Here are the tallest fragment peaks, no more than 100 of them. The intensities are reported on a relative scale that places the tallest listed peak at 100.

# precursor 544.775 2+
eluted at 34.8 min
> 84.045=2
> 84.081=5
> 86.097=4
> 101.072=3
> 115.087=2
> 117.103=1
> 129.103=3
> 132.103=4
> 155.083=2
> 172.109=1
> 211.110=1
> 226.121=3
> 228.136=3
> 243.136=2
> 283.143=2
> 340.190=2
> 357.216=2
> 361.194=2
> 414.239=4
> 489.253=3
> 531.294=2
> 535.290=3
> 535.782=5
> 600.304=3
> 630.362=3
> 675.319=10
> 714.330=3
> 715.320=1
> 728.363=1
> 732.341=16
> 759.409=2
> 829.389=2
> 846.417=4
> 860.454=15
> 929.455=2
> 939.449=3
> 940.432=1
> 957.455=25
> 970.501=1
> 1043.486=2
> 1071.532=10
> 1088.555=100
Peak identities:
132.103	y1
357.216	y3
414.239	y4
600.304	y6
728.363	y7
361.194	b3
489.253	b4
675.319	b6
732.341	b7
829.389	b8
957.455	b9
243.136	y2-NH3
340.190	y3-NH3
714.330	b7-H2O
715.320	b7-NH3
939.449	b9-H2O
940.432	b9-NH3
929.455	a9
1088.555	precursor
283.143	int. GPQ
84.045	imm E-H2O
84.081	imm K-NH3
86.097	imm L/I
101.072	imm Q
Top hit: KTMQGEGPQL
P(correct): 99%
Chemical formula: C45H77N13O16S; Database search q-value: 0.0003; From protein: Large proline-rich protein BAG6 (BAG6, P46379); Protein's organism: Homo sapiens; Precursor neutral mass: 1087.535 Da
Probably mixed in: VQTEVNREL [z=2] - b2 228.136, y4 531.294, y5 630.362, y6 759.409, y7 860.454

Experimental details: The sample was sourced from Homo sapiens. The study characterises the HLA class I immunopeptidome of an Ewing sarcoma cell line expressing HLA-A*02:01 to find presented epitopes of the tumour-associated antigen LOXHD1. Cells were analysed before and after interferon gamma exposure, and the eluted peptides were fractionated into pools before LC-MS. Recorded for this sample: run type: fraction series; strain: SK-N-MC expressing HLA-A*02:01; material: cells; health: Ewing sarcoma; treatment: untreated; extract: HLA class I peptides (bb7.2 immunoprecipitation); fraction: 3. There was no protease digestion in this experiment. Spectra were acquired on Orbitrap Fusion.